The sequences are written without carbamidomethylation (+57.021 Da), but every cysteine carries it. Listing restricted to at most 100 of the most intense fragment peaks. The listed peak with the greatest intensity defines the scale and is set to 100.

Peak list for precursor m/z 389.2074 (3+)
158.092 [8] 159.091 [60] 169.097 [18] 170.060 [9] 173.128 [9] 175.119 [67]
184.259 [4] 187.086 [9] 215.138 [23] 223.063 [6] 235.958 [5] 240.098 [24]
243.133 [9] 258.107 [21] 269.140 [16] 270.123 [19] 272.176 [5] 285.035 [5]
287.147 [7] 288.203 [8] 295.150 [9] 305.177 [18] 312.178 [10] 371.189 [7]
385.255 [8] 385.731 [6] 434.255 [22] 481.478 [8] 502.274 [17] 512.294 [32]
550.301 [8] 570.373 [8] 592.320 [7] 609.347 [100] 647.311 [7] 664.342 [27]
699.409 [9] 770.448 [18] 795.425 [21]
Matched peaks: {"y5": 609.35, "y1": 175.12, "imm. W": 159.09, "y4": 512.29, "internal-EQ-H2O": 240.10, "a2": 215.14, "y6": 795.43, "internal-EQ": 258.11, "y5++": 305.18, "y2": 312.18, "y2-NH3": 295.15, "b2": 243.13, "y1-NH3": 158.09, "y5-NH3": 592.32, "b3": 371.19}
Shortlist:
* IEQWPSIHR - confident, 99%
Formula: C53H80N16O14; Calculated mass: 1164.6040 Da; Precursor mass error: -3.1 ppm; Bond coverage: 6 of 8; Neutral mass: 1164.600 Da
Probably co-isolated: LWPAEGKPLR/3 at m/z 389.56, with y2 288.20, y3 385.26, y5 570.37, y6 699.41, y7 770.45

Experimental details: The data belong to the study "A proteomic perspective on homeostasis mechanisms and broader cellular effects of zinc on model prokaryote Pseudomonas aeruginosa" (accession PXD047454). Species of origin: Pseudomonas aeruginosa PAO1. Recorded for this sample: material: cells; medium: M9 minimal medium; time: 16 h (mid-log phase). Protein digestion was performed with trypsin. Data were collected on Q Exactive.